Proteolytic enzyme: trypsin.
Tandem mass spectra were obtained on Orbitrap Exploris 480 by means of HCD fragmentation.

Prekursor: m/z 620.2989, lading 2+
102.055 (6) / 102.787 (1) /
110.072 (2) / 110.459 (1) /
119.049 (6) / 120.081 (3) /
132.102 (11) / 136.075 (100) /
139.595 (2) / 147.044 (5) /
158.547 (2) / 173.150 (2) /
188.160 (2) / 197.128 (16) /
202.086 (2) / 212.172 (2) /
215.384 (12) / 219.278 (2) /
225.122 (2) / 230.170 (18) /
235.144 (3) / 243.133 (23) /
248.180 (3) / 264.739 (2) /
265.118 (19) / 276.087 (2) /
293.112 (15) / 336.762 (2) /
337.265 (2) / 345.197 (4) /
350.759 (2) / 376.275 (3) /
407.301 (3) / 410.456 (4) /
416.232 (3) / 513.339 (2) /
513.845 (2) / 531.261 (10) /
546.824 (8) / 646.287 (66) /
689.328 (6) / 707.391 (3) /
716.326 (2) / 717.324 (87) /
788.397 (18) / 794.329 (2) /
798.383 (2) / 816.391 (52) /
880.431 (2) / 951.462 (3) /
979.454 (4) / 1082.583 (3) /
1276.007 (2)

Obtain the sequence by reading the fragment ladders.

From precursor m/z 620.2989 and charge 2+, the neutral mass comes to 1238.583 Da.

b ladder from the N-terminus, baseline proton = 1.007:
b1 345.197: +344.190 = D with the terminal +229.16
b2 416.232: +71.035 = A
b3 531.261: +115.029 = D
b4 646.287: +115.026 = D
b5 717.324: +71.037 = A
b6 816.391: +99.067 = V
b7 979.454: +163.063 = Y
How far from the last b ion to MH+ minus water? 242.13 = a gap that may be E + L/I (this step gives no order)

Together the steps give [+229.1629]-DADDAVY(242.13 Da), with each open stretch written as its mass.

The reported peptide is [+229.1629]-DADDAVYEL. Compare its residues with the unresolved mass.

EL weighs 242.127, for the gap of 242.13.
Whole peptide: calculated 1238.587 Da, measured 1238.583.

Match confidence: very high, 99%
Interpreted peaks:
132.102: y(1)
345.197: b(1)
416.232: b(2)
531.261: b(3)
646.287: b(4)
717.324: b(5)
816.391: b(6)
979.454: b(7)
243.133: y(2)-H2O
798.383: b(6)-H2O
689.328: a(5)
788.397: a(6)
951.462: a(7)
265.118: int(YE-CO)
293.112: int(YE)
102.055: immonium E
136.075: immonium Y
230.170: whole tag